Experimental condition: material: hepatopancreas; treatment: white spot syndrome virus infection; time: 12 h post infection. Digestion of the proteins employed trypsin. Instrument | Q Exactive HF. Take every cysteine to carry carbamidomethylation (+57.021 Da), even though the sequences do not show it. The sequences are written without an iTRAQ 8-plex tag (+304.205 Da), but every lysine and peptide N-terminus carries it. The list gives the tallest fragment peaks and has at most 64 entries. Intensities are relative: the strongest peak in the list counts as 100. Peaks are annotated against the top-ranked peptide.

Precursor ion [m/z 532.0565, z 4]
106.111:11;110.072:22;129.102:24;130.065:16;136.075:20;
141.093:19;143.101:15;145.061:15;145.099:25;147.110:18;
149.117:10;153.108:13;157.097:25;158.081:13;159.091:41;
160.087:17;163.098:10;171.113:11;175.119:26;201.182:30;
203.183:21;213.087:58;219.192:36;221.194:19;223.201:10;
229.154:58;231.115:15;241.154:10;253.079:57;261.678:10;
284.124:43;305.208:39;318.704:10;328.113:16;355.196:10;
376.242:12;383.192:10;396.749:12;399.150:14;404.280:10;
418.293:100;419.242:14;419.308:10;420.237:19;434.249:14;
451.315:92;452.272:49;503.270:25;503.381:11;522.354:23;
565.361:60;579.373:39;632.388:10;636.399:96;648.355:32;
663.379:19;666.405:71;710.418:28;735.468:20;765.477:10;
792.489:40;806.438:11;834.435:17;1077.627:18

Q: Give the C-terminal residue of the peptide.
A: Lysine, written K.

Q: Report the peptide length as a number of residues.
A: Residue count: 16.

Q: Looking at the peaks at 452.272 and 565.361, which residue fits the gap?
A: The distance between the peaks is 113.089, which fits the residue mass of leucine or isoleucine (L/I), 113.084.

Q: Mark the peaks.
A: 451.315 y1 +K, 522.354 y2 +A, 261.678 y2^2+, 579.373 y3 +G, 666.405 y4 +S, 765.477 y5 +V, 452.272 b1 +F, 565.361 b2 +L, 636.399 b3 +A, 735.468 b4 +V, 792.489 b5 +G, 1077.627 b8 +VAD, 284.124 int. ADP, 328.113 int. DPD, 383.192 int. VADP, 399.150 int. ADPD

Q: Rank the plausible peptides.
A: FLAVGVADPDAVSGAK
How sure: very strong

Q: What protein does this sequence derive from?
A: Fibronectin type-III domain-containing protein (C7M84_009145, A0A3R7PHX2), residues 1878 to 1893.

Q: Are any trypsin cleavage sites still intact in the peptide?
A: Count: 0.

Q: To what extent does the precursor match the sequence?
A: m/z calculated: 532.0583. Resulting error: -3.4 ppm.

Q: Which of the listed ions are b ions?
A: b1, b2, b3, b4, b5 and b8.